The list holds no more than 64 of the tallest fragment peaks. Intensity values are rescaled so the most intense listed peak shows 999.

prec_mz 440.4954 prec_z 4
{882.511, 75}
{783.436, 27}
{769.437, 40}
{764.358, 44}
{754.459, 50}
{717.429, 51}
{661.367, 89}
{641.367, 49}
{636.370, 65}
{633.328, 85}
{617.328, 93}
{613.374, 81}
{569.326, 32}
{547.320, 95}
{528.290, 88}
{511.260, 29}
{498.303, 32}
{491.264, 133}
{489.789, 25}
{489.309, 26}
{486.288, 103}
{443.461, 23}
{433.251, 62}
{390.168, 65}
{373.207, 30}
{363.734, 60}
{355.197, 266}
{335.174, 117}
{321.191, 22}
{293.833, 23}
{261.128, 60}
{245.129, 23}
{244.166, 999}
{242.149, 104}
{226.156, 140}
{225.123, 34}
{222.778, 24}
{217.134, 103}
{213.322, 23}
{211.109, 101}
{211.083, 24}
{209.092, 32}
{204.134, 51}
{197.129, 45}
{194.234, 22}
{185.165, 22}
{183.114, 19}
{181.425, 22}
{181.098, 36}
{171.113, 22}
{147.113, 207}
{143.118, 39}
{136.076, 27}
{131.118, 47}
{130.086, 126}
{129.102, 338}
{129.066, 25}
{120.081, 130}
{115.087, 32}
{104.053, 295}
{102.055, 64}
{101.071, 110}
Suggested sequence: KRNEILQLM(ox)MIEPK
Match confidence: uncertain
Runners-up: KRNEILQLMM(ox)IEPK - uncertain
Source protein: Vegetative protein 296 (sufC, P80866)
Peaks accounted for under the best match: y2 (244.17) | y1-18 (129.10) | imm. M (104.05) | y3-18 (355.20) | y1 (147.11) | y2-18 (226.16) | y1-17 (130.09) | imm. Q (101.07) | int. LQ (242.15) | y4 (486.29) | y5 (617.33) | b4 (528.29) | a5 (613.37) | b7 (882.51) | imm. E (102.06) | b7-17^2+ (433.25) | int. LM(ox) (261.13) | b6 (754.46) | b5 (641.37) | y6 (764.36) | b8^2+ (498.30) | y3 (373.21) | b4-17 (511.26) | b8-17^2+ (489.79) | int. MI (245.13) | b5^2+ (321.19)

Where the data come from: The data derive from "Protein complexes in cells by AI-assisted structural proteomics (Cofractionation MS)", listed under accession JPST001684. The sample was sourced from Bacillus subtilis subsp. subtilis str. 168. Protease used: trypsin. Tandem mass spectra were obtained on Q Exactive.